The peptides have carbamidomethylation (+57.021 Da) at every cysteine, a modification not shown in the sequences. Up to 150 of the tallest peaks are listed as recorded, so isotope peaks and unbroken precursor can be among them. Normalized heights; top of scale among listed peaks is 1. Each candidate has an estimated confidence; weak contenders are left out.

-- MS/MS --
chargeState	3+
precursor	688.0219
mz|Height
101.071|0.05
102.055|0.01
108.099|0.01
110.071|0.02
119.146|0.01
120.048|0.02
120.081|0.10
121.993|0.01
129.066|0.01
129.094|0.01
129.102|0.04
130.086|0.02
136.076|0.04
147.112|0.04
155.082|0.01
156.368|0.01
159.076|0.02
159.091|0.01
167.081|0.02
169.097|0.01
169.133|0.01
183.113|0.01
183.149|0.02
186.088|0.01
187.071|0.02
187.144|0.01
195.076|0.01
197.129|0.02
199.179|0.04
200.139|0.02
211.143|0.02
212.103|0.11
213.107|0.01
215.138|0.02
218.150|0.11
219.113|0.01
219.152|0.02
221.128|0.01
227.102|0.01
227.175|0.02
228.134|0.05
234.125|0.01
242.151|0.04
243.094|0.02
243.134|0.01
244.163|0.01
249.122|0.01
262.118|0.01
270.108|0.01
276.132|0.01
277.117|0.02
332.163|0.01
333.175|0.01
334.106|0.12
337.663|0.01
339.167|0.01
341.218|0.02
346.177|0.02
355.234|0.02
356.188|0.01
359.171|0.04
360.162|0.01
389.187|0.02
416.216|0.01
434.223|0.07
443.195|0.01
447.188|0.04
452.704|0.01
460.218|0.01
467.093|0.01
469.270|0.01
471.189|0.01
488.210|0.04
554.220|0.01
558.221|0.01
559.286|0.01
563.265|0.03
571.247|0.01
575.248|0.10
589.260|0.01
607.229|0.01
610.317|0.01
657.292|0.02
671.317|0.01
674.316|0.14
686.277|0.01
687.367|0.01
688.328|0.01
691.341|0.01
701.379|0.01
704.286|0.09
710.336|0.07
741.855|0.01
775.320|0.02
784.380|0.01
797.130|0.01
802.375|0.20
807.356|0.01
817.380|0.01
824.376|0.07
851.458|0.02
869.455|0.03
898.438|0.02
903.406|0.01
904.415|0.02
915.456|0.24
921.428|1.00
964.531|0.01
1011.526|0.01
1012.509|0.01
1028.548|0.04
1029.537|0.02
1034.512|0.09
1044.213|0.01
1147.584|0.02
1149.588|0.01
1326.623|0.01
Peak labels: 147.11 = y1 | 218.15 = y2 | 333.18 = y3 | 434.22 = y4 | 563.27 = y5 | 710.34 = y6 | 824.38 = y7 | 921.43 = y8 | 1034.51 = y9 | 187.07 = b2 | 334.11 = b3 | 447.19 = b4 | 575.25 = b5 | 674.32 = b6 | 802.38 = b7 | 915.46 = b8 | 1028.55 = b9 | 129.10 = y1-H2O | 130.09 = y1-NH3 | 200.14 = y2-H2O | 416.22 = y4-H2O | 807.36 = y7-NH3 | 452.70 = y8-NH3(2+) | 270.11 = b3-CH4SO | 558.22 = b5-NH3 | 610.32 = b6-CH4SO | 657.29 = b6-NH3 | 851.46 = b8-CH4SO | 898.44 = b8-NH3 | 159.08 = a2 | 183.15 = int IP-CO | 199.18 = int LL-CO | 211.14 = int IP | 212.10 = int PN | 227.18 = int LL | 228.13 = int QV | 234.13 = int NF-CO | 242.15 = int LQ | 249.12 = int FE-CO | 262.12 = int NF | 277.12 = int FE | 332.16 = int AM(+15.99)L | 341.22 = int LQV | 355.23 = int QLL | 359.17 = int PNF | 389.19 = int M(+15.99)LQ | 460.22 = int AM(+15.99)LQ | 488.21 = int PNFE | 589.26 = int PNFET | 704.29 = int PNFETD | 101.07 = immonium Q | 102.06 = immonium E | 120.08 = immonium F | 213.11 = int PN+i | 219.15 = y2+i
Putative peptide: DAM(+15.99)LQVQLLIPNFETDAK 99%
Calculated mass: 2061.0452 Da
Precursor error: -0.7 ppm
Organism: Danio rerio

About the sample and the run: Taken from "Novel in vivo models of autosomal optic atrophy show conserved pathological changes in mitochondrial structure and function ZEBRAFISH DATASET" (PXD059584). Source organism: Danio rerio. Peptides were generated by digestion with trypsin. Source instrument: Q Exactive. Fragment m/z values are singly charged equivalents where a charge could be assigned, and as recorded otherwise.